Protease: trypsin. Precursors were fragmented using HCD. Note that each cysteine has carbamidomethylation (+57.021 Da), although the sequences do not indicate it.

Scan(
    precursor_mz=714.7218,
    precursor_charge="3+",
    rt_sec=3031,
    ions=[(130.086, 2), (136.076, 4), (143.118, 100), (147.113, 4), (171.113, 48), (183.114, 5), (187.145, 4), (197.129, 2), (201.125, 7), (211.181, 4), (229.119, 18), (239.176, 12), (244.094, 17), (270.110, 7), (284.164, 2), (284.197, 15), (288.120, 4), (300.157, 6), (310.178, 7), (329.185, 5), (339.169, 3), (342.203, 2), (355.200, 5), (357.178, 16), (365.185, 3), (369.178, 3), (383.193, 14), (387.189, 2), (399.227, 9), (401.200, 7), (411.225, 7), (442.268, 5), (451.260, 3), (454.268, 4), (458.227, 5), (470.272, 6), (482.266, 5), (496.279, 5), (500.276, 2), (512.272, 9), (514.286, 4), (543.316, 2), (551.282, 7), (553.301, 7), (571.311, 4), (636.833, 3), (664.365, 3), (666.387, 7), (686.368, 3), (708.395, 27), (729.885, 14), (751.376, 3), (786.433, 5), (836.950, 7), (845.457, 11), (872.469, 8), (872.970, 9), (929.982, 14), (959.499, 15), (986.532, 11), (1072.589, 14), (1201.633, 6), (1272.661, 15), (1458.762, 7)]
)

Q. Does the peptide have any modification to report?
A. Yes, this peptide carries deamidation on N4.

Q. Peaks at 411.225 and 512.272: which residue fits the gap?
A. With a residue mass of 101.048, threonine (T) matches the gap of 101.047.

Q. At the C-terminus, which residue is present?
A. That is lysine (K).

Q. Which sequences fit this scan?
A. GILN[Deamidated]ATISVAEINHPVTTYK (confidence 0.99)

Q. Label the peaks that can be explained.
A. 147.113 -> y1; 310.178 -> y2; 411.225 -> y3; 512.272 -> y4; 708.395 -> y6; 845.457 -> y7; 959.499 -> y8; 1072.589 -> y9; 1201.633 -> y10; 1272.661 -> y11; 636.833 -> y11 2+; 686.368 -> y12 2+; 1458.762 -> y13; 729.885 -> y13 2+; 786.433 -> y14 2+; 836.950 -> y15 2+; 872.469 -> y16 2+; 929.982 -> y17 2+; 986.532 -> y18 2+; 171.113 -> b2; 284.197 -> b3; 399.227 -> b4; 571.311 -> b6; 130.086 -> y1-NH3; 553.301 -> b6-H2O; 666.387 -> b7-H2O; 143.118 -> a2; 543.316 -> a6; 183.114 -> int. IS-H2O; 197.129 -> int. PV; 201.125 -> int. IS; 229.119 -> int. LN[Deamidated]; 270.110 -> int. N[Deamidated]AT-H2O; 288.120 -> int. N[Deamidated]AT; 300.157 -> int. LN[Deamidated]A; 339.169 -> int. EIN-H2O; 342.203 -> int. ILN[Deamidated]; 357.178 -> int. EIN; 387.189 -> int. SVAE; 136.076 -> immonium Y; 872.970 -> y16 2+ 13C